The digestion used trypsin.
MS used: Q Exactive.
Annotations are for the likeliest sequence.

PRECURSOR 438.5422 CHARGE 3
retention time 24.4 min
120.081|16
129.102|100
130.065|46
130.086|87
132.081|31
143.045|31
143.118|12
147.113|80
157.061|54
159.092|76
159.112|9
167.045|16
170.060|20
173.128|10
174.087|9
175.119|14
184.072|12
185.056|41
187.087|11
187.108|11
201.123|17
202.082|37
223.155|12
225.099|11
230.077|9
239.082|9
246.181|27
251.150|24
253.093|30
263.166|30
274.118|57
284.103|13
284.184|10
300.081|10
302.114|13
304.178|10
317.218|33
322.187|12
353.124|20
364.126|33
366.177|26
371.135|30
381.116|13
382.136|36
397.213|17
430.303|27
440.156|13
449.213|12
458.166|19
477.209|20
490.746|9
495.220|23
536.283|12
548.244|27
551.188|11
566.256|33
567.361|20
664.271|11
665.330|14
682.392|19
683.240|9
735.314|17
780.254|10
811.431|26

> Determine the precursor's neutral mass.
Applying (m/z − 1.00728) × 3 yields 1312.605 Da.

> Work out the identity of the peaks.
129.10 y1-H2O | 130.09 y1-NH3 | 147.11 y1 | 159.09 immonium W | 159.11 y3^2+ | 174.09 a2 | 184.07 b2-H2O | 185.06 b2-NH3 | 202.08 b2 | 246.18 y2 | 284.18 y5^2+ | 300.08 b3-NH3 | 317.22 y3 | 322.19 internal-HLA | 364.13 internal-EDH-H2O | 366.18 internal-DHL | 382.14 internal-EDH | 397.21 y7-H2O^2+ | 430.30 y4 | 490.75 y8-NH3^2+ | 495.22 internal-EDHL | 567.36 y5 | 682.39 y6 | 811.43 y7

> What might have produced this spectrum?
{"SNDWEDHLAVK": "99%"}

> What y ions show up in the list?
y1, y2, y3, y4, y5, y6 and y7.